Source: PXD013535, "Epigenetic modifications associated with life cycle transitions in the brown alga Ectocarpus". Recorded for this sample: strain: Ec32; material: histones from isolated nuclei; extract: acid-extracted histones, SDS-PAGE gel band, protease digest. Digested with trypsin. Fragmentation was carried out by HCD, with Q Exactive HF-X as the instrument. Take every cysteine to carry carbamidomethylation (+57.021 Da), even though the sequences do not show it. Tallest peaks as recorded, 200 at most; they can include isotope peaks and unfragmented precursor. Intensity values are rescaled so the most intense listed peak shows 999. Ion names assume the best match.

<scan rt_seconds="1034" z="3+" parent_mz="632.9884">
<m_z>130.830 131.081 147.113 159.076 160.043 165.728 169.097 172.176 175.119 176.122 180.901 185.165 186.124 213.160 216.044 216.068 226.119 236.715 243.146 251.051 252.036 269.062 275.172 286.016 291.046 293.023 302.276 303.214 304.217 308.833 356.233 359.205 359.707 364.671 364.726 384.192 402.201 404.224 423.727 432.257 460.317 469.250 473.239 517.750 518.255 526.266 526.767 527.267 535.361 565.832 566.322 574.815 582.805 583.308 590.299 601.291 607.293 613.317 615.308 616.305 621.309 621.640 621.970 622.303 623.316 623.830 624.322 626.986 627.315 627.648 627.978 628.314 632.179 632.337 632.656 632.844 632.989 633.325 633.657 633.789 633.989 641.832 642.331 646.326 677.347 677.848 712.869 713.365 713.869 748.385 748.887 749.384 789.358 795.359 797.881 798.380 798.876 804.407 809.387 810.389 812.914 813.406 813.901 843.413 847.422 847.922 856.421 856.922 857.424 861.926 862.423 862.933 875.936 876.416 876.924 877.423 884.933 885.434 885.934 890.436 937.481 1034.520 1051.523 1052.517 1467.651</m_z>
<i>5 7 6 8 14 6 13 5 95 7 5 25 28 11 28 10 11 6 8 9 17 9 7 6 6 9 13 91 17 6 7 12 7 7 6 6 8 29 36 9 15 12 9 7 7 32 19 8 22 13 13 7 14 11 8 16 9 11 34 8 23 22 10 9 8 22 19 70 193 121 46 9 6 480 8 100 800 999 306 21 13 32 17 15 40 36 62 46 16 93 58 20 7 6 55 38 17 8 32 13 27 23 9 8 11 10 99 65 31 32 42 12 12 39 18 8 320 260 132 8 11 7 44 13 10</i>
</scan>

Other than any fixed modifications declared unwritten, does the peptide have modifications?
No modifications to list.

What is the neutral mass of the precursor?
From (m/z − 1.00728) × 3 we get 1895.943 Da.

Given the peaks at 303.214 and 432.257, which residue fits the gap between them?
The observed gap, 129.043, agrees with the residue mass of glutamate (E), 129.043.

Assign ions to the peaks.
175.119,y1
303.214,y2
432.257,y3
359.205,y5^2+
423.727,y6^2+
613.317,y9^2+
641.832,y10^2+
677.347,y11^2+
712.869,y12^2+
748.385,y13^2+
812.914,y14^2+
856.421,y15^2+
884.933,y16^2+
186.124,b2
402.201,b4
473.239,b5
615.308,b7
1051.523,b11
526.266,b11^2+
797.881,b15^2+
861.926,b16^2+
804.407,y14-17^2+
847.422,y15-18^2+
875.936,y16-18^2+
876.416,y16-17^2+
169.097,b2-17
384.192,b4-18
517.750,b11-17^2+
789.358,b15-17^2+
626.986,parent-18^3+
627.315,parent-17^3+
632.989,parent^3+
176.122,y1 isotope
304.217,y2 isotope
359.707,y5^2+ isotope
518.255,b11-17^2+ isotope
526.767,b11^2+ isotope
527.267,b11^2+ 2nd isotope
616.305,b7 isotope
627.648,parent-17^3+ isotope
627.978,parent-17^3+ 2nd isotope
628.314,parent-17^3+ 3rd isotope
633.325,parent^3+ isotope
633.657,parent^3+ 2nd isotope
633.989,parent^3+ 3rd isotope
642.331,y10^2+ isotope
677.848,y11^2+ isotope
713.365,y12^2+ isotope
713.869,y12^2+ 2nd isotope
748.887,y13^2+ isotope
749.384,y13^2+ 2nd isotope
798.380,b15^2+ isotope
798.876,b15^2+ 2nd isotope
847.922,y15-18^2+ isotope
856.922,y15^2+ isotope
857.424,y15^2+ 2nd isotope
862.423,b16^2+ isotope
876.924,y16-17^2+ isotope
877.423,y16-17^2+ 2nd isotope
885.434,y16^2+ isotope
885.934,y16^2+ 2nd isotope
1052.517,b11 isotope

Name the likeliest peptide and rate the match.
KGSEAAAGIHEEREEKR, almost certain, 98%

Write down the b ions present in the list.
b2, b4, b5, b7, b11, b15 and b16.

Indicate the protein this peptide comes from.
Small nuclear ribonucleoprotein-associated protein (SmB, D7G689), residues 55 to 71.